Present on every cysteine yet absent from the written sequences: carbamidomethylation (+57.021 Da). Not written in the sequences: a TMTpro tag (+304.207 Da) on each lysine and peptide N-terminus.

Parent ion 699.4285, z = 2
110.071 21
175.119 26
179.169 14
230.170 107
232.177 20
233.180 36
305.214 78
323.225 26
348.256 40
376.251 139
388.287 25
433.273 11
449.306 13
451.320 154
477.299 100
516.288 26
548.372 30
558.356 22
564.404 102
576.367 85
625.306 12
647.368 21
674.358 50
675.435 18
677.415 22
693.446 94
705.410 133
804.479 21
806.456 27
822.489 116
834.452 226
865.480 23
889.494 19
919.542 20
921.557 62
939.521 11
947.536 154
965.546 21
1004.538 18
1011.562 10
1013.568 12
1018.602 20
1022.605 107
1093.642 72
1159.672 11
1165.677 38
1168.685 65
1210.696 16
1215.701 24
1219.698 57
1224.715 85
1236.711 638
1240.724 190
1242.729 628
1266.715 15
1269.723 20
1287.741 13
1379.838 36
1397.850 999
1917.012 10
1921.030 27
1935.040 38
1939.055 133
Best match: ATVEELK [near certain, 99%]
Calculated monoisotopic mass: 1396.8423 Da
Error: +0.1 ppm
Intensity explained: 51%
Backbone bonds with an ion: 6 of 6
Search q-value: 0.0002
Annotated peaks:
y1	451.32
y2	564.40
y3	693.45
y4	822.49
y5	921.56
y6	1022.61
b1	376.25
b2	477.30
b3	576.37
b4	705.41
b5	834.45
b6	947.54
y3-H2O	675.44
y4-H2O	804.48
b3-H2O	558.36
a1	348.26
a2	449.31
a3	548.37
a4	677.42
a5	806.46
a6	919.54
precursor	1397.85
cleaved tag	305.21

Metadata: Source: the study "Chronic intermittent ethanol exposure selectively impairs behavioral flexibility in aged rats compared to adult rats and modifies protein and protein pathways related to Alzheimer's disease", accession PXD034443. Species of origin: Rattus norvegicus. Sample conditions: material: hippocampus; time: young adult (8 weeks old at start); tmt mix: ethanol gavage and water gavage rats; fraction: 22. The sample was digested using trypsin. Tandem mass spectra were obtained on Q Exactive HF.